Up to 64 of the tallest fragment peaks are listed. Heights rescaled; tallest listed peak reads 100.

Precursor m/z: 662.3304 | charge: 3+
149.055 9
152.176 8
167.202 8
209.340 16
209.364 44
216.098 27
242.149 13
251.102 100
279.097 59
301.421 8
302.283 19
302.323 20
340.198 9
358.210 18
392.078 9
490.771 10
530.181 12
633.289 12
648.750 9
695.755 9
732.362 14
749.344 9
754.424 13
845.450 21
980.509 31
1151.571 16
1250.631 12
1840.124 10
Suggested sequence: DYLQSQVGNPEGPNKPNK
Certainty: probable, 90%
Other contenders: n/a
Modifications: none
Chemical formula: C85H133N25O30
Calculated mass: 1983.9650 Da
Precursor mass error: +2.2 ppm
Share of listed intensity explained: 56%
Backbone bonds with an ion: 6 of 17
Measured neutral mass: 1983.969 Da
Order not shown by the fragments: D1-Y2, L3-Q6, G8-N9, P10-E11, G12-K15, P16-K18
Assignments: y3 at 358.210 | y7 at 754.424 | y9 at 980.509 | y9^2 at 490.771 | y11 at 1151.571 | y12 at 1250.631 | b2 at 279.097 | y3-H2O at 340.198 | a2 at 251.102 | internal QS at 216.098 | internal LQ at 242.149

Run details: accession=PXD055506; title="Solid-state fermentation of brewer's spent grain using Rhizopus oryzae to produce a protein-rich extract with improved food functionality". Species in the dataset: Hordeum vulgare and Rhizopus arrhizus. Experimental condition: treatment: solid-state fermentation with Rhizopus oryzae; material: brewer's spent grain. Peptides were produced with trypsin as the protease. The measurements used Q Exactive HF as the mass spectrometer and HCD for fragmentation.